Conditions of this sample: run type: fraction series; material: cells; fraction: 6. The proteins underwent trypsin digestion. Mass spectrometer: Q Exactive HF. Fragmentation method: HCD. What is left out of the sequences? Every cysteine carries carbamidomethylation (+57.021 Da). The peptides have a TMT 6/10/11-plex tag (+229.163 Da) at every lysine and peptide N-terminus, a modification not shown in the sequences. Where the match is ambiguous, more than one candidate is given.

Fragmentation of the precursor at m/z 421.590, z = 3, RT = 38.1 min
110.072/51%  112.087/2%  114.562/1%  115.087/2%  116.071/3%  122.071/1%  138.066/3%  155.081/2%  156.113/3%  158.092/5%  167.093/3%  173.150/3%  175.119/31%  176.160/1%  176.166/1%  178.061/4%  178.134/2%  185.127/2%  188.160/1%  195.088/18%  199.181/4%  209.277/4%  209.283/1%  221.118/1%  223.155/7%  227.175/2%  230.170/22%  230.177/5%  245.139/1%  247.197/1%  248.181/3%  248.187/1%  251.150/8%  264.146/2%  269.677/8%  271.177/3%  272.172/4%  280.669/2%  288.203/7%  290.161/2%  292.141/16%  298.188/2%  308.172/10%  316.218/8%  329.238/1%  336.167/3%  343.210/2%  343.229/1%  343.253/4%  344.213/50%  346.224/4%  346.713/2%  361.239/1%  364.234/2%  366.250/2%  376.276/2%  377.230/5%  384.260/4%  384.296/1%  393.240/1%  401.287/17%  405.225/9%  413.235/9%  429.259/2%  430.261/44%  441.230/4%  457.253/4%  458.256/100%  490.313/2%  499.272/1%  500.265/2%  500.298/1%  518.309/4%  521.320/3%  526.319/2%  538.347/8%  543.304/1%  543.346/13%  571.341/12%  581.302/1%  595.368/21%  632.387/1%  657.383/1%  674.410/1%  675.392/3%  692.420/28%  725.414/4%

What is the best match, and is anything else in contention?
NNLPGHLLR
Match probability: 0.99

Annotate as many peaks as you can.
110.072 H immonium
112.087 R-NH3 immonium
155.081 int. PG
158.092 y1-NH3
167.093 int. GH-CO
175.119 y1
195.088 int. GH
199.181 int. LL-CO
223.155 int. HL-CO
227.175 int. LL
230.170 tag ion
251.150 int. HL
269.677 y4^2
271.177 y2-NH3
288.203 y2
292.141 int. PGH
298.188 y5^2
308.172 int. GHL
316.218 a1
344.213 b1
346.713 y6^2
364.234 int. HLL
384.260 y3-NH3
401.287 y3
405.225 int. LPGH
430.261 a2
441.230 b2-NH3
458.256 b2
518.309 int. PGHLL
521.320 y4-NH3
538.347 y4
543.346 a3
571.341 b3
595.368 y5
675.392 y6-NH3
692.420 y6
725.414 b5

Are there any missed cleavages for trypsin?
Missed cleavages: none.

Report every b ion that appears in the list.
b1, b2, b3 and b5.